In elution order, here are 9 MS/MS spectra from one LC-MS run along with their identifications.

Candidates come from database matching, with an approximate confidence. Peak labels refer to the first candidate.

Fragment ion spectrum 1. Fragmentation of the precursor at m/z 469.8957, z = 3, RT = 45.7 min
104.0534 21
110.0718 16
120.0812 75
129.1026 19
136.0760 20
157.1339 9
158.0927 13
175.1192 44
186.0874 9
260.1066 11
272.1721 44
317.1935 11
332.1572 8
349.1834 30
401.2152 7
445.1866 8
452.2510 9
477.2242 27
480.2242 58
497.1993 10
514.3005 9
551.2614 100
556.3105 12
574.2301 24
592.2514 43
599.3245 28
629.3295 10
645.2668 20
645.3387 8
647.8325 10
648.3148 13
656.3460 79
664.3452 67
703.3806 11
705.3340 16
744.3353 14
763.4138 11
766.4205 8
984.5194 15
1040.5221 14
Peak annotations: y1 175.1192; y3 349.1834; y4 480.2242; y5 551.2614; y6 664.3452; y7 763.4138; b2 260.1066; b4 445.1866; b5 574.2301; b6 645.2668; b7 744.3353; y1-17 158.0927; y3-17 332.1572; internal QG 186.0874; immonium M 104.0534
Candidate: MQGQEAVLAMSSR
Match confidence: 0.99
Neutral mass: 1406.665 Da

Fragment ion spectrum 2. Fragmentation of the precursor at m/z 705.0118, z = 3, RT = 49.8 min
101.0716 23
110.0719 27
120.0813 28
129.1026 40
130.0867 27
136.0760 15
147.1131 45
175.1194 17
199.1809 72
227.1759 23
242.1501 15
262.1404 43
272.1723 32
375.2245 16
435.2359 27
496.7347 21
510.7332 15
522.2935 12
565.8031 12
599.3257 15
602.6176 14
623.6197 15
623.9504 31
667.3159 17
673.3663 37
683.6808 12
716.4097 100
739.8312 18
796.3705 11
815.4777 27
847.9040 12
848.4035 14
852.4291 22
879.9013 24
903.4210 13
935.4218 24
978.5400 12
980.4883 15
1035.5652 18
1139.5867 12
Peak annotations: y1 147.1131; y2 262.1404; y3 375.2245; y4 522.2935; y7 852.4291; y8 980.4883; y14(2+) 879.9013; y16(3+) 667.3159; b2 227.1759; b8(2+) 510.7332; b12(2+) 739.8312; b13(2+) 796.3705; y1-18 129.1026; y1-17 130.0867; y14-64(2+) 847.9040; y15-17(2+) 935.4218; a2 199.1809; parent-64(3+) 683.6808; internal IQ 242.1501; immonium Q 101.0716; immonium H 110.0719; immonium F 120.0813; y14-64(2+) iso1 848.4035
Candidate: IIQHEM(ox)DHLQGC(cam)LFIDK
Match confidence: 0.99
Neutral mass: 2112.014 Da

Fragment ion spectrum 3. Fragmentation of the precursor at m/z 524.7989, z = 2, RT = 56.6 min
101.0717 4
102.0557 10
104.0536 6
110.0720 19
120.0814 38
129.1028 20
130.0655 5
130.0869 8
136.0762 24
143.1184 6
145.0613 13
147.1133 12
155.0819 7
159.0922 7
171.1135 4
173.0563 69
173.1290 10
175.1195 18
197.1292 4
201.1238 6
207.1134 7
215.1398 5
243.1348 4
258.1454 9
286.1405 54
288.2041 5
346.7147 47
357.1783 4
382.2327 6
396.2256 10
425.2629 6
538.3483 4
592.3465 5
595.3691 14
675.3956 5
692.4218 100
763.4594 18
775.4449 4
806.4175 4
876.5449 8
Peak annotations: y1 175.1195; y2 288.2041; y3 425.2629; y4 538.3483; y5 595.3691; y6 692.4218; y6(2+) 346.7147; y7 763.4594; y7(2+) 382.2327; y8 876.5449; b1 173.0563; b2 286.1405; b3 357.1783; y6-17 675.3956; a1 145.0613; a2 258.1454; internal GL-28 143.1184; internal PG 155.0819; internal GL 171.1135; immonium E 102.0557; immonium H 110.0720
Candidate: (carb)-ELAPGLHLR
Match confidence: 0.99
Neutral mass: 1047.583 Da

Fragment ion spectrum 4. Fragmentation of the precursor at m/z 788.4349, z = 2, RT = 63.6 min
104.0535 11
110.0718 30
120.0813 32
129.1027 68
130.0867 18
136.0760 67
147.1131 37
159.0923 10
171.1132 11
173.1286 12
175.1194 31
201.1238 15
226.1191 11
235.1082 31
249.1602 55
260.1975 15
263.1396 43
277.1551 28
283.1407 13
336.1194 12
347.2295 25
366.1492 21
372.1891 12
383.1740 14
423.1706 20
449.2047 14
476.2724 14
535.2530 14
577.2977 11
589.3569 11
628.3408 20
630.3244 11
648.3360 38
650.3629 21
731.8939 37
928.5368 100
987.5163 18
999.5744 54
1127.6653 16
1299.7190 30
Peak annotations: y1 147.1131; y2 260.1975; y3 347.2295; y4 476.2724; y5 589.3569; y8 928.5368; y9 999.5744; y10 1127.6653; y12 1299.7190; y12(2+) 650.3629; y13(2+) 731.8939; b2 277.1551; b4 449.2047; b5 577.2977; b6 648.3360; b9 987.5163; y1-18 129.1027; y1-17 130.0867; b6-18 630.3244; a2 249.1602; internal SL-28 173.1286; internal SL 201.1238; internal YGD 336.1194; internal GDKA 372.1891; immonium Y 136.0760
Candidate: IYGDKAPEIIESLK
Match confidence: 0.99
Neutral mass: 1574.855 Da

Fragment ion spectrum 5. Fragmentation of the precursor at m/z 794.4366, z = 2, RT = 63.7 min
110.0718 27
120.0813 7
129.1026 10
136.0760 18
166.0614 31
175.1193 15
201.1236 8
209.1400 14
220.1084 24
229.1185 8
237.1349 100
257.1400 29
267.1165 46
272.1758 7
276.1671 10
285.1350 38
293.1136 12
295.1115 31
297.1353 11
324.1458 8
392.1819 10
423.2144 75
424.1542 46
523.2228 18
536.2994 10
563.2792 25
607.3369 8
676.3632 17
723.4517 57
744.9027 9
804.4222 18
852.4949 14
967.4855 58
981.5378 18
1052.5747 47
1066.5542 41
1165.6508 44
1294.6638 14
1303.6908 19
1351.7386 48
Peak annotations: y1 175.1193; y7 723.4517; y8 852.4949; y9 981.5378; y10 1052.5747; y11 1165.6508; y12 1351.7386; y13(2+) 744.9027; b2 237.1349; b3 423.2144; b4 536.2994; b5 607.3369; a2 209.1400; internal HW 324.1458; immonium H 110.0718
Candidate: VHWIAEEPPAALVR
Match confidence: 0.99
Neutral mass: 1586.859 Da

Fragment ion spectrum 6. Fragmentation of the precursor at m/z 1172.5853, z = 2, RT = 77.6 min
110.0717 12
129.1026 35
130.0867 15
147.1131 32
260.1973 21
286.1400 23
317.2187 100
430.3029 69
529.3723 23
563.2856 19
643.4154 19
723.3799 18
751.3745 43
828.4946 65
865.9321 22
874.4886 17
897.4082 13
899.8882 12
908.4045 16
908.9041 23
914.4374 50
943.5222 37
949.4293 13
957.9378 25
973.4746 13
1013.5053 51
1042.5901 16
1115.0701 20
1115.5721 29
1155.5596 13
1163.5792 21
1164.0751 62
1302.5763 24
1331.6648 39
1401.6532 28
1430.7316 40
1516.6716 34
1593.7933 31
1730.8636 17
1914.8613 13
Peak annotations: y1 147.1131; y2 260.1973; y3 317.2187; y4 430.3029; y5 529.3723; y6 643.4154; y8 828.4946; y9 943.5222; y10 1042.5901; y12 1331.6648; y13 1430.7316; y14 1593.7933; y15 1730.8636; y15(2+) 865.9321; y17(2+) 973.4746; y20(2+) 1115.0701; b3 286.1400; b7 751.3745; b8 914.4374; b9 1013.5053; b11 1302.5763; b12 1401.6532; b13 1516.6716; b16(2+) 908.4045; b17 1914.8613; b17(2+) 957.9378; y1-18 129.1026; y1-17 130.0867; b8-17 897.4082; b16-17(2+) 899.8882; b17-17(2+) 949.4293; a7 723.3799; parent-18(2+) 1163.5792; parent-17(2+) 1164.0751; immonium H 110.0717; b16(2+) iso1 908.9041; y20(2+) iso1 1115.5721
Candidate: N(deam)GLLTNHYVC(cam)EVDGQNVIGLK
Match confidence: 0.99
Neutral mass: 2343.156 Da

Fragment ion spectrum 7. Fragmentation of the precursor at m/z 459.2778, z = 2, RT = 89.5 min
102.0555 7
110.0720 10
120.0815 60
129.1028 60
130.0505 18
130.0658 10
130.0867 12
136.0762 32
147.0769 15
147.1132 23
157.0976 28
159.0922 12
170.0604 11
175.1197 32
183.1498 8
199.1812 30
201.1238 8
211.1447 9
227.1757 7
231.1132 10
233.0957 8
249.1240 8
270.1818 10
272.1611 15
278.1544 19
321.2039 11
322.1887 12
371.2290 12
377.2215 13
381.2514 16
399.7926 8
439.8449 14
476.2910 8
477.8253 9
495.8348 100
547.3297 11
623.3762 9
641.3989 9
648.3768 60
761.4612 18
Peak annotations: y1 147.1132; y2 278.1544; y3 377.2215; y4 476.2910; y5 547.3297; y6 648.3768; y7 761.4612; b1 157.0976; b2 270.1818; b3 371.2290; y1-17 130.0867; a1 129.1028; internal TAV 272.1611
Candidate: (carb)-LITAVVMK
Match confidence: 0.99
Neutral mass: 916.541 Da

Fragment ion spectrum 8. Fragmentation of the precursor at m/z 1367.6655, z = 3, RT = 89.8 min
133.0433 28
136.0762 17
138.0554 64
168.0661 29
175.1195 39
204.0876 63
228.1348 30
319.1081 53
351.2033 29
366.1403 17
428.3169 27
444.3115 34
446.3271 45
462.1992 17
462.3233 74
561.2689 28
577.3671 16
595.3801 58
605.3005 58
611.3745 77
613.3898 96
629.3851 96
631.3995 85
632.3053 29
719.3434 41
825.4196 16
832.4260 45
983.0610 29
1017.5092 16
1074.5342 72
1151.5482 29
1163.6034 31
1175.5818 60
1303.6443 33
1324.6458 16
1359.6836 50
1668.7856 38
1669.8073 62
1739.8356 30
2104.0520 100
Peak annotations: y1 175.1195; y5 605.3005; y6 719.3434; y7 832.4260; y9 1017.5092; y10 1074.5342; y11 1175.5818; y13 1303.6443; y36(3+) 1324.6458; b10 1163.6034; b14(2+) 825.4196; b6-18(2+) 351.2033; b32-17(2+) 1739.8356; immonium C(cam) 133.0433; immonium Y 136.0762
Candidate: QLQHIVSDEIC(cam)VQVTDLYLAENNNGATGGQLNTQNSR isolated at M+1
Match confidence: 0.85
Next best: anything else - 0.15
Neutral mass: 4099.975 Da (M+1 peak)

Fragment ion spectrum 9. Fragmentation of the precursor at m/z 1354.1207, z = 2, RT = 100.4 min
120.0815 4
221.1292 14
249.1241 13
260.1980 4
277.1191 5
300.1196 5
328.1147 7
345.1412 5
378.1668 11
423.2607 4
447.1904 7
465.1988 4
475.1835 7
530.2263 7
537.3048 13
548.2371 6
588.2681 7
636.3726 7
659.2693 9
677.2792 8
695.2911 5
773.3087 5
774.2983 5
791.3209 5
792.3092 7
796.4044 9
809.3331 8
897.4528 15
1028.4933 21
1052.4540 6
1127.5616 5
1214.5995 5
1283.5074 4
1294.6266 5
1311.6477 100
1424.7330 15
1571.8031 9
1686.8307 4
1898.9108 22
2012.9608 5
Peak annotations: y2 260.1980; y3 423.2607; y4 537.3048; y5 636.3726; y6 796.4044; y7 897.4528; y8 1028.4933; y9 1127.5616; y10 1214.5995; y11 1311.6477; y12 1424.7330; y13 1571.8031; y14 1686.8307; y16 1898.9108; y17 2012.9608; b2 249.1241; b3 378.1668; b4 465.1988; b6 695.2911; b7 809.3331; b11 1283.5074; y11-17 1294.6266; b4-18 447.1904; b5-18 548.2371; b6-18 677.2792; b7-18 791.3209; b7-17 792.3092; a2 221.1292; internal FE 277.1191; internal PDD 328.1147; internal TEN 345.1412; internal PDDF 475.1835; internal PDDFL 588.2681; immonium F 120.0815
Candidate: TFESTENPDDFLPSVMTC(cam)VNYLK
Match confidence: 0.99
Neutral mass: 2706.227 Da

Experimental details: The sample material stems from Homo sapiens. The protein sample was treated with trypsin for digestion. Fragmentation | HCD.